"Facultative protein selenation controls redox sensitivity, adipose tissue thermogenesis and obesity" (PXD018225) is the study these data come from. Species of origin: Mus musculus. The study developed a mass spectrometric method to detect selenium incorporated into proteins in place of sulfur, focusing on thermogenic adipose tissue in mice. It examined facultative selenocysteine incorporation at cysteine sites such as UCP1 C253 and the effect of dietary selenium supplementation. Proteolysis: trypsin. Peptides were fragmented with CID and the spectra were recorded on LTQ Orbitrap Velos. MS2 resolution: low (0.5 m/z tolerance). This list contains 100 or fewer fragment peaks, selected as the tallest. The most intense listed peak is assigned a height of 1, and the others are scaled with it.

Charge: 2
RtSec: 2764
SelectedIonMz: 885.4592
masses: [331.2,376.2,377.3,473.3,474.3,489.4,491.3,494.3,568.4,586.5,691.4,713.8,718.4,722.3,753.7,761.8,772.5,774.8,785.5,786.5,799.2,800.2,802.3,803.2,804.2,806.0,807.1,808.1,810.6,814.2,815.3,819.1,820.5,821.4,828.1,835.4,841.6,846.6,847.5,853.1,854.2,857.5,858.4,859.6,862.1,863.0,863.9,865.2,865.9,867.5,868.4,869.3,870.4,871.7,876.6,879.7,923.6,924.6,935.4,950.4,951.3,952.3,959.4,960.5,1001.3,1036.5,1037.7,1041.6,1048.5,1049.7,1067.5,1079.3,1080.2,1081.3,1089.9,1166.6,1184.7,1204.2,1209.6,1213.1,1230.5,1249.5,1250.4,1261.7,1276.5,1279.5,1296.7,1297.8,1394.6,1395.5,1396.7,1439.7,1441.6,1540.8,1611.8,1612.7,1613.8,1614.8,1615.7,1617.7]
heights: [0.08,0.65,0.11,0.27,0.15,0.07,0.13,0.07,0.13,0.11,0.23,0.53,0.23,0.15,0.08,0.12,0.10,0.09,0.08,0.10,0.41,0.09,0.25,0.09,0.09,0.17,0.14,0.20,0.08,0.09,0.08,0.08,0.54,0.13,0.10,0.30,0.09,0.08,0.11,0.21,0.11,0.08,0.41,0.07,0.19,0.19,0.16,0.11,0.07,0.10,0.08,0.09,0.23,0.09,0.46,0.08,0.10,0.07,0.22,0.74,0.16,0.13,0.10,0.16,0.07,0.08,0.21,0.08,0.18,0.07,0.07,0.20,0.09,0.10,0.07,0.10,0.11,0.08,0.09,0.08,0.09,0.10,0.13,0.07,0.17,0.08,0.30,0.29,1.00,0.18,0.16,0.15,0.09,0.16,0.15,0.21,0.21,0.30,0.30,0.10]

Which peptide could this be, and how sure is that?
(+229.16)-TYC(+125.05)LDESIDK(+229.16)
Confidence: confident, 99%
Next best: none in contention

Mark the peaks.
y1 (376.2), y2 (491.3), y4 (691.4), y5 (820.5), y6 (935.4), y7 (1048.5), y8 (1276.5), y9 (1439.7), b1 (331.2), b2 (494.3), b3 (722.3), b4 (835.4), b5 (950.4), b7 (1166.6), b8 (1279.5), b9 (1394.6), precursor-H2O^2 (876.6), y1 iso1 (377.3), y5 iso1 (821.4), b5 iso1 (951.3), b9 iso1 (1395.5)

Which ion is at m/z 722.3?
Identity of m/z 722.3: b3 - the first 3 residues (TYC), charge 1+.

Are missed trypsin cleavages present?
None present.

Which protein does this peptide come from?
Sorting nexin-14 (Snx14, Q8BHY8), residues 426 to 435.